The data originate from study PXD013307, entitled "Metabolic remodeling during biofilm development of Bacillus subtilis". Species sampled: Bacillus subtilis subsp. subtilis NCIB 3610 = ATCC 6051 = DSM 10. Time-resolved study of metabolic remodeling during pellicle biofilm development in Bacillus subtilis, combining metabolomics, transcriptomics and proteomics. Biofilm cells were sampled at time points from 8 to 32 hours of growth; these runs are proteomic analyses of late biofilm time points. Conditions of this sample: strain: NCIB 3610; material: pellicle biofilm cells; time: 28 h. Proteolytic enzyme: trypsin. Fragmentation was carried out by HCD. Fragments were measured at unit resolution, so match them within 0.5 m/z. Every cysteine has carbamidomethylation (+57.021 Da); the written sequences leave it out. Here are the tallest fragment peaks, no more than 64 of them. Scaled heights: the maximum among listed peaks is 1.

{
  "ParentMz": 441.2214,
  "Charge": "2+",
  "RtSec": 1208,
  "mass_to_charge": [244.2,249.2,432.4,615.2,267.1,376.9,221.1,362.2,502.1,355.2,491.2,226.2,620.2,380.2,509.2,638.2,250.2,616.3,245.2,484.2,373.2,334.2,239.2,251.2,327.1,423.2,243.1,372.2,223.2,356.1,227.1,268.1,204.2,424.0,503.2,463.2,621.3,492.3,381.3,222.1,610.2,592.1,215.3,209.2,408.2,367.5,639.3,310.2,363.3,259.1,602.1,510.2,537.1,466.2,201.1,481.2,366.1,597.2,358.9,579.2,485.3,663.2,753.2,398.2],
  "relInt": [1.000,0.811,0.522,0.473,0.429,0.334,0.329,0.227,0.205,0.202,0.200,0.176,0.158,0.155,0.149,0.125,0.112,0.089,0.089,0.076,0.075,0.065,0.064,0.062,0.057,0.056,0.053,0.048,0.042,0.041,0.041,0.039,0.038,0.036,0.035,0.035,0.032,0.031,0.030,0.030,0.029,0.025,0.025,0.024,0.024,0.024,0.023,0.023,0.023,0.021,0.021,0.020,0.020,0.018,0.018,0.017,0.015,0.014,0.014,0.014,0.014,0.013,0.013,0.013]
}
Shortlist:
1. EHIEEPK - high
Mass error: -0.9 ppm; Share of listed intensity explained: 78%; Bond coverage: 5 of 6; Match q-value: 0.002; Taxon: Bacillus subtilis; Stretches of unproven order: P6-K7
Explained peaks: 226.2 [y(2)-H2O]; 239.2 [a(2)]; 244.2 [y(2)]; 249.2 [b(2)-H2O]; 267.1 [b(2)]; 355.2 [y(3)-H2O]; 362.2 [b(3)-H2O]; 363.3 [b(3)-H2O iso1]; 373.2 [y(3)]; 376.9 [y(6)^2]; 380.2 [b(3)]; 381.3 [b(3) iso1]; 432.4 [p-H2O^2]; 484.2 [y(4)-H2O]; 491.2 [b(4)-H2O]; 492.3 [b(4)-H2O iso1]; 502.1 [y(4)]; 503.2 [y(4) iso1]; 509.2 [b(4)]; 510.2 [b(4) iso1]; 615.2 [y(5)]; 616.3 [y(5) iso1]; 620.2 [b(5)-H2O]; 621.3 [b(5)-H2O iso1]; 638.2 [b(5)]; 639.3 [b(5) iso1]